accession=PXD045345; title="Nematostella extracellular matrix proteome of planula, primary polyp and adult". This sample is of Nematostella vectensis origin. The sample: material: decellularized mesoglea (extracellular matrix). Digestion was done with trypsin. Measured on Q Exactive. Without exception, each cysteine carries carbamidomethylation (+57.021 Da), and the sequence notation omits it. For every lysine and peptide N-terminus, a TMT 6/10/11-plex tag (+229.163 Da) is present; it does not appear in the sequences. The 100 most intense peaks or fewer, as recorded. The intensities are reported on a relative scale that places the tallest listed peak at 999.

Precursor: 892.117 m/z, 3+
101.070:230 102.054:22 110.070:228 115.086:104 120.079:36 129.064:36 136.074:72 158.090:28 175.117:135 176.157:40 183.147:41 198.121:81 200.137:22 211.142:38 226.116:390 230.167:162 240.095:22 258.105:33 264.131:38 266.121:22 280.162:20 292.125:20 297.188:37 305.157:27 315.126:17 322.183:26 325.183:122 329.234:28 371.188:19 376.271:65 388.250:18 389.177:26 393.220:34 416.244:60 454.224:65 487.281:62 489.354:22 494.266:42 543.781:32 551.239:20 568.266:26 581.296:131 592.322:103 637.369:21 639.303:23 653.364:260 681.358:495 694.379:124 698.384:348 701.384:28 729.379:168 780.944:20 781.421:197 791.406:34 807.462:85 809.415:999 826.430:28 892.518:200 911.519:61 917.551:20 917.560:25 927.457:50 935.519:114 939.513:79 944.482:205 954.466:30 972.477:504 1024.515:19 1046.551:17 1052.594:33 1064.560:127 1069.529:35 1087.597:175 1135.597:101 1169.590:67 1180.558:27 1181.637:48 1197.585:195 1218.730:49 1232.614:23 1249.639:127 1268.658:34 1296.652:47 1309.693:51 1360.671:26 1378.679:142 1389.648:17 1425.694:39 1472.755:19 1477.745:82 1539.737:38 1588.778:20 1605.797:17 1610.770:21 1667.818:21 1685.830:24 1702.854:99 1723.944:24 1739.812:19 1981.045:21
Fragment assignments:
- y1, 175.117
- y2, 322.183
- y3, 393.220
- y4, 494.266
- y5, 581.296
- y6, 694.379
- y7, 807.462
- y8, 935.519
- y9, 1064.560
- y10, 1135.597
- y11, 1249.639
- y12, 1378.679
- y13, 1477.745
- y14, 1605.797
- y15, 1702.854
- b1, 416.244
- b2, 487.281
- b4, 681.358
- b5, 809.415
- b6, 972.477
- b7, 1069.529
- b8, 1197.585
- b9, 1296.652
- b10, 1425.694
- b11, 1539.737
- b12, 1610.770
- b13, 1739.812
- y1-NH3, 158.090
- y2-NH3, 305.157
- y9-H2O, 1046.551
- y11-NH3, 1232.614
- y12-H2O, 1360.671
- y14-NH3, 1588.778
- y15-NH3, 1685.830
- b5-H2O, 791.406
- b6-H2O, 954.466
- b8-NH3, 1180.558
- a1, 388.250
- a4, 653.364
- a5, 781.421
- a6, 944.482
- a8, 1169.590
- a9, 1268.658
- internal AG, 129.064
- internal PQ-CO, 198.121
- internal PQ, 226.116
- internal EQ-H2O, 240.095
- internal EQ, 258.105
- internal QY-CO, 264.131
- internal HQ, 266.121
- internal QY, 292.125
- internal ENA, 315.126
- internal PQV, 325.183
- internal EQL, 371.188
- internal QYP, 389.177
- internal PQVE, 454.224
- internal PQVEN, 568.266
- internal PQVENA, 639.303
- Q immonium, 101.070
- E immonium, 102.054
- H immonium, 110.070
- F immonium, 120.079
- Y immonium, 136.074
- intact tag, 230.167
Shortlist:
#1 WAGHQYPQVENAEQLLSTAFR [99%]
Elemental formula: C118[13C]4H181N32[15N]O35 | Share of listed intensity explained: 76% | Cleavages seen: 19 of 20 | From protein: EF-hand domain-containing protein (NEMVEDRAFT_v1g247152, A7SSK5) | Organism: Nematostella vectensis | Order taken from the database: G3-H4